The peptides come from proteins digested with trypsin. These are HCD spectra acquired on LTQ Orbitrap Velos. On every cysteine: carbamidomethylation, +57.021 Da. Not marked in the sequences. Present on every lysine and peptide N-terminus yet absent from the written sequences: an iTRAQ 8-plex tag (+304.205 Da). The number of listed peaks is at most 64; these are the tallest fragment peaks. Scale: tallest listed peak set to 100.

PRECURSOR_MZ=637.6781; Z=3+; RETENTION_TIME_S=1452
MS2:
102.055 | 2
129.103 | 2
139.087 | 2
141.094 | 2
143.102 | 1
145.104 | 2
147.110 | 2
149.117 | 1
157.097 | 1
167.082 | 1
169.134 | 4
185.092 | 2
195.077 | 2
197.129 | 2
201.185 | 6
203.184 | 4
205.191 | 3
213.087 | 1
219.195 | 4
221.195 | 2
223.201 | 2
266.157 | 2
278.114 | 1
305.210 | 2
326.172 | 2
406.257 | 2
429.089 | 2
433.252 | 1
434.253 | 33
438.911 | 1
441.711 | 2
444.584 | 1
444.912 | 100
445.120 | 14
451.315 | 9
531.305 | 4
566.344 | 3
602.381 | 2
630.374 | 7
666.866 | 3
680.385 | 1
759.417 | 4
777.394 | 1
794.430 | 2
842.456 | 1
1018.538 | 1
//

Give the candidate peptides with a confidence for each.
EPVETTGVNNDK
Confidence: 99%

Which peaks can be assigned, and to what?
b1 (434.253) | y1 (451.315) | b3 (630.374) | b4 (759.417) | b2 (531.305) | y2 (566.344) | internal PVE (326.172) | tag ion (305.210) | a3 (602.381) | E immonium (102.055) | y4 (794.430) | a1 (406.257) | y3 (680.385) | b5-H2O (842.456) | b7 (1018.538) | y4-NH3 (777.394)